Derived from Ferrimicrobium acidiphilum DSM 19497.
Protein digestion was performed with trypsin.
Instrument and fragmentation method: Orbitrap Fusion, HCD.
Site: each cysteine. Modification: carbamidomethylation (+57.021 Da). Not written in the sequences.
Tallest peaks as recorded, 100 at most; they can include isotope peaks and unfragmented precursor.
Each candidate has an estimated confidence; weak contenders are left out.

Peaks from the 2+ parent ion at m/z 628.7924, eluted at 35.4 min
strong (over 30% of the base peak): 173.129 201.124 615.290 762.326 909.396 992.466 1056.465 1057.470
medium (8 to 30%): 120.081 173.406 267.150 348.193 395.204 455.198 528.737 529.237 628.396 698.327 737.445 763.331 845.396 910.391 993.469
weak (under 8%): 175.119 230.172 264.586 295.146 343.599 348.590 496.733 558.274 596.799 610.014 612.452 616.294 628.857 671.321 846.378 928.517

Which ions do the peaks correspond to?
immonium F 120.081; a2 173.129; y1 175.119; b2 201.124; int. FF-CO 267.150; int. FF 295.146; b3 348.193; y3 395.204; y7^2 455.198; y8-CH4SO^2 496.733; y8^2 528.737; y8^2 iso1 529.237; y4 558.274; parent-CH4SO^2 596.799; y5 615.290; y5 iso1 616.294; y6-CH4SO 698.327; y6 762.326; y6 iso1 763.331; y7-CH4SO 845.396; y7 909.396; y8-CH4SO 992.466; y8-CH4SO iso1 993.469; y8 1056.465; y8 iso1 1057.470

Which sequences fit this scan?
TVFFM[+15.9949]GYGYR (prob. 0.99)